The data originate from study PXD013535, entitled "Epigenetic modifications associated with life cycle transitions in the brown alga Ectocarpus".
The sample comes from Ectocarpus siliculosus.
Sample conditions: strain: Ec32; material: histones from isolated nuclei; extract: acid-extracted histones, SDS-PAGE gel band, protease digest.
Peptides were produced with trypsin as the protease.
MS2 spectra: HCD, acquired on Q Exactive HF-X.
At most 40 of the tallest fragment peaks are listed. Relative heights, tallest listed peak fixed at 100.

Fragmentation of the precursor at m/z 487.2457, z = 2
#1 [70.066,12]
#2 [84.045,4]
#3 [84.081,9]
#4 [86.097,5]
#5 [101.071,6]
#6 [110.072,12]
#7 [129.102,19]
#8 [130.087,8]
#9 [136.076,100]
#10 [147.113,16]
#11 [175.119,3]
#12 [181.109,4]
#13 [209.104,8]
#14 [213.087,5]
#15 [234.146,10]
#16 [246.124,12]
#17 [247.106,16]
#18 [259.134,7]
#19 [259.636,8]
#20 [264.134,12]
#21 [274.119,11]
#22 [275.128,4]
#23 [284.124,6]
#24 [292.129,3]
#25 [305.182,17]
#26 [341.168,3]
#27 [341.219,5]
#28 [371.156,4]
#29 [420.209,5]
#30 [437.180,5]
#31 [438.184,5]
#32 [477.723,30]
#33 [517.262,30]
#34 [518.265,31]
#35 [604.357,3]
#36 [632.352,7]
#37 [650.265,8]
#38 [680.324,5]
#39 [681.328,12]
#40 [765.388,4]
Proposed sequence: HAIDFSQR (low) / WRNPDTGK (very low)
Fragment assignments, assuming the first:
immonium Q-NH3	84.05
immonium L/I	86.10
immonium Q	101.07
immonium H	110.07
y1	175.12
a2	181.11
b2	209.10
y6	765.39
Likely co-fragmented peptide: QYYPDASK, charge 2, m/z 486.23; its peaks: y1 147.11, y2 234.15, b2 292.13, y3 305.18, y4 420.21, y5 517.26, y6 680.32